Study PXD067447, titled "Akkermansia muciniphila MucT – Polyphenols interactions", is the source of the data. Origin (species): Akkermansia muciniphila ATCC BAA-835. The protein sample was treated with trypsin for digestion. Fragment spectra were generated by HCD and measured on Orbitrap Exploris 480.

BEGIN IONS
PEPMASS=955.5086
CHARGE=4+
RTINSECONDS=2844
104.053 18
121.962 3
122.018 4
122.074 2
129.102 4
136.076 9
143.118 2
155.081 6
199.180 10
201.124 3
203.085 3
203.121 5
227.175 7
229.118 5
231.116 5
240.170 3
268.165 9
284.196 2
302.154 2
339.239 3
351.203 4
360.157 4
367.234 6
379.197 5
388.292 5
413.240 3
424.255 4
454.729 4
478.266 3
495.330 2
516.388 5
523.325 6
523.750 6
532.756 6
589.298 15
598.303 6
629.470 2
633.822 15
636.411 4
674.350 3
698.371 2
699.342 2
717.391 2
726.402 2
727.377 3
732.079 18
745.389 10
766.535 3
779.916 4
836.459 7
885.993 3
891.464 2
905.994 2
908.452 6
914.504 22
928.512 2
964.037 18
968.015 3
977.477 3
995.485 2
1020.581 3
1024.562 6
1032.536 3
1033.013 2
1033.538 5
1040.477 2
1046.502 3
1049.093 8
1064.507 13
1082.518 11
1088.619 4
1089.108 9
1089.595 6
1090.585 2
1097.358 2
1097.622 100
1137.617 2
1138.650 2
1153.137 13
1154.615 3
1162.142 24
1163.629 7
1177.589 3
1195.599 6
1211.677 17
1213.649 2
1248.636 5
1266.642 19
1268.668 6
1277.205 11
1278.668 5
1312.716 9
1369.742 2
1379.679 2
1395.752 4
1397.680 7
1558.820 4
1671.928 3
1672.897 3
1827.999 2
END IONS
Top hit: LLGEGGFAYSSLAMVEPGIVGVLYEENQEHIKKLK
Match confidence: 99%
Modifications: none | Molecular formula: C174H276N42O52S | Theoretical neutral mass: 3817.9964 Da | Error: +2.3 ppm | Explained intensity: 76% | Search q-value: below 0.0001 | From protein: exo-alpha-sialidase (Amuc_0625, B2UPI5) | Order not fixed by the main ion series: G5-F7, E25-E29, K33-K35
Ion assignments: 104.053 immonium M | 129.102 y1-H2O | 136.076 immonium Y | 155.081 int. PG | 199.180 a2 | 201.124 int. SL | 203.085 int. AM | 203.121 int. MV-CO | 227.175 b2 | 229.118 int. VE | 231.116 int. MV | 268.165 int. PGI | 284.196 b3 | 302.154 int. AMV | 360.157 int. MVE | 367.234 int. PGIV | 388.292 y3 | 413.240 b4 | 424.255 int. PGIVG | 516.388 y4 | 523.325 int. PGIVGV | 629.470 y5 | 674.350 b7 | 717.391 a8 | 727.377 b8-H2O | 732.079 y19+++ | 745.389 b8 | 766.535 y6 | 779.916 y12++ | 836.459 y13++ | 885.993 y14++ | 905.994 y15-NH3++ | 908.452 b9 | 914.504 y15++ | 964.037 y16++ | 977.477 b10-H2O | 995.485 b10 | 1020.581 y17++ | 1049.093 y18++ | 1064.507 b11-H2O | 1082.518 b11 | 1088.619 y19-H2O++ | 1089.108 y19-NH3++ | 1097.622 y19++ | 1153.137 y20-H2O++ | 1162.142 y20++ | 1177.589 b12-H2O | 1195.599 b12 | 1211.677 y21++ | 1248.636 b13-H2O | 1266.642 b13 | 1268.668 y22-NH3++ | 1277.205 y22++ | 1312.716 y23++ | 1379.679 b14-H2O | 1395.752 y11 | 1397.680 b14 | 1558.820 y12 | 1827.999 y15